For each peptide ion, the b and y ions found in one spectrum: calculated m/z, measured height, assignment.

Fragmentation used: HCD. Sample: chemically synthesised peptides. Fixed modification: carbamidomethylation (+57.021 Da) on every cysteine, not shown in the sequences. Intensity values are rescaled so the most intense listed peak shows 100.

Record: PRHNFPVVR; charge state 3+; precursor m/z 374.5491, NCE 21
    (470.309,100%) = y4
    (326.669,36%) = b5(2+)
    (253.135,27%) = b4(2+)
    (235.658,26%) = y4(2+)
    (505.263,22%) = b4
    (373.256,13%) = y3
    (652.331,11%) = b5
    (391.220,7%) = b3
    (274.187,5%) = y2
    (617.377,4%) = y5
    (175.119,3%) = y1
    (254.161,3%) = b2
    (309.192,2%) = y5(2+)
    (434.743,2%) = y7(2+)
    (512.794,2%) = y8(2+)
    (731.420,1%) = y6
    (424.730,1%) = b7(2+)
    (196.114,1%) = b3(2+)
    (474.264,1%) = b8(2+)
    (366.214,1%) = y6(2+)

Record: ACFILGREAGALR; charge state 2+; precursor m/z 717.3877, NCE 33
    (175.119,100%) = y1
    (379.143,72%) = b3
    (232.075,63%) = b2
    (1259.656,35%) = b12
    (487.299,33%) = y5
    (1146.572,23%) = b11
    (492.228,23%) = b4
    (616.341,18%) = y6
    (947.477,15%) = b8
    (601.854,13%) = y11(2+)
    (528.320,9%) = y10(2+)
    (416.262,8%) = y4
    (681.869,7%) = y12(2+)
    (818.434,7%) = b7
    (1075.535,7%) = b10
    (1018.514,5%) = b9
    (415.236,5%) = y8(2+)
    (605.312,5%) = b5
    (829.464,5%) = y8
    (288.203,4%) = y2
    (942.548,4%) = y9
    (471.778,3%) = y9(2+)
    (1055.632,3%) = y10
    (573.790,2%) = b11(2+)
    (630.332,2%) = b12(2+)
    (662.333,2%) = b6
    (359.240,2%) = y3
    (386.725,2%) = y7(2+)
    (538.271,2%) = b10(2+)

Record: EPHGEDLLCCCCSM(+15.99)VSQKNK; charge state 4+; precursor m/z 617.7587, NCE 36
    (778.337,100%) = b7
    (604.341,56%) = y5
    (261.156,44%) = y2
    (147.113,31%) = y1
    (709.288,30%) = y11(2+)
    (665.253,28%) = b6
    (891.421,27%) = b8
    (389.251,25%) = y3
    (789.304,24%) = y12(2+)
    (703.410,17%) = y6
    (937.477,15%) = y8
    (850.445,13%) = y7
    (1097.508,13%) = y9
    (469.242,11%) = y8(2+)
    (629.273,9%) = y10(2+)
    (421.183,8%) = b4
    (1257.538,8%) = y10
    (780.328,6%) = y19(3+)
    (517.309,6%) = y4
    (227.103,6%) = b2

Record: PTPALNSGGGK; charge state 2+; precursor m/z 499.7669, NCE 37
    (800.426,100%) = y9
    (703.373,56%) = y8
    (400.717,53%) = y9(2+)
    (632.336,51%) = y7
    (199.108,48%) = b2
    (519.252,38%) = y6
    (147.113,31%) = y1
    (405.209,25%) = y5
    (318.177,17%) = y4
    (204.134,11%) = y2
    (261.156,10%) = y3
    (901.474,8%) = y10

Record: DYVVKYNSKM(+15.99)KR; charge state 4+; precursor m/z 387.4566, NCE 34
    (535.792,100%) = y8(2+)
    (471.745,66%) = y7(2+)
    (175.119,45%) = y1
    (585.327,40%) = y9(2+)
    (390.553,34%) = y9(3+)
    (450.249,22%) = y3
    (423.576,20%) = y10(3+)
    (279.098,19%) = b2
    (390.213,16%) = y6(2+)
    (779.419,12%) = y6
    (942.483,10%) = y7
    (357.531,9%) = y8(3+)
    (303.214,8%) = y2
    (333.192,8%) = y5(2+)
    (665.376,8%) = y5
    (578.344,5%) = y4
    (458.236,3%) = b11(3+)
    (378.166,3%) = b3
    (225.628,3%) = y3(2+)
    (634.861,2%) = y10(2+)
    (366.526,2%) = b9(3+)
    (477.931,2%) = y11(3+)
    (477.234,1%) = b4
    (289.676,1%) = y4(2+)

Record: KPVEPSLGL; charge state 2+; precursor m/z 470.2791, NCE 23
    (751.435,100%) = b7
    (189.123,77%) = y2
    (808.456,60%) = b8
    (132.102,30%) = y1
    (638.351,24%) = b6
    (486.292,22%) = y5
    (454.266,18%) = b4
    (404.732,15%) = b8(2+)
    (302.207,8%) = y3
    (325.223,6%) = b3
    (615.335,3%) = y6
    (376.221,3%) = b7(2+)
    (226.155,2%) = b2
    (389.239,1%) = y4
    (319.679,1%) = b6(2+)
    (811.456,1%) = y8
    (551.319,1%) = b5